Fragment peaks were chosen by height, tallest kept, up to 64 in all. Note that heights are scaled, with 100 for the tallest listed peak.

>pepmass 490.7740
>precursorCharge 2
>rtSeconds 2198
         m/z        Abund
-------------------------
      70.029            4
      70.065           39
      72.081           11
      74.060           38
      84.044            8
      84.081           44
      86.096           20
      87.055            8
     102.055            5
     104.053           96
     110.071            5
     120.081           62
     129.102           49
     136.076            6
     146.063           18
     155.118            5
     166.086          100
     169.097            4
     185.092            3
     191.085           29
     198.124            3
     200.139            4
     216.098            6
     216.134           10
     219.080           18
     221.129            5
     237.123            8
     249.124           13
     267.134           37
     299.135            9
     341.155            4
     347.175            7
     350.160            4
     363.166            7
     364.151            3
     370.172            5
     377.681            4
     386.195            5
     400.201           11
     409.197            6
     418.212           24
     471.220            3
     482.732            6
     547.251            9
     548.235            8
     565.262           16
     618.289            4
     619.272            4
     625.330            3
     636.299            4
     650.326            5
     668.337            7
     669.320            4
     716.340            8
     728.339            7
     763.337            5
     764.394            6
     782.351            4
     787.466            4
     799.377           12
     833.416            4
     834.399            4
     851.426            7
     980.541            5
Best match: KAKSLSEAF
Match confidence: doubtful
Close rivals: -
Measured neutral mass: 979.533 Da
Interpreted peaks: y1 166.086; y2 237.123; b2 200.139; y7-NH3 764.394; y8-NH3²⁺ 418.212; parent 980.541; imm. E-H2O 84.044; imm. K-NH3 84.081; imm. L/I 86.096; imm. E 102.055; imm. F 120.081
Likely co-fragmented peptide: MSKAPSNTF/2 at m/z 491.74, with b2 219.080; y2 267.134; b3 347.175; y5 565.262; y6 636.299; b7 716.340; y8 851.426

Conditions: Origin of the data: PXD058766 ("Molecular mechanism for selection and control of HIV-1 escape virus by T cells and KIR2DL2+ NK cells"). The study's record names Homo sapiens and Human immunodeficiency virus 1. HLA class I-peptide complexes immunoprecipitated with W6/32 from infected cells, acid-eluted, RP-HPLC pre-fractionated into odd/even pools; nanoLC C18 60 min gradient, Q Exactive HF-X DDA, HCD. Recorded for this sample: strain: CD4.221-C*12:02; material: B lymphoblastoid cells; treatment: HIV-1 NL4-3 PolV472A infection; genotype: virus Pol V472A mutant; time: 3 days post infection; extract: HLA class I peptides (W6/32 immunoprecipitation); fraction: even fraction pool. No protease step here; the peptides were measured undigested.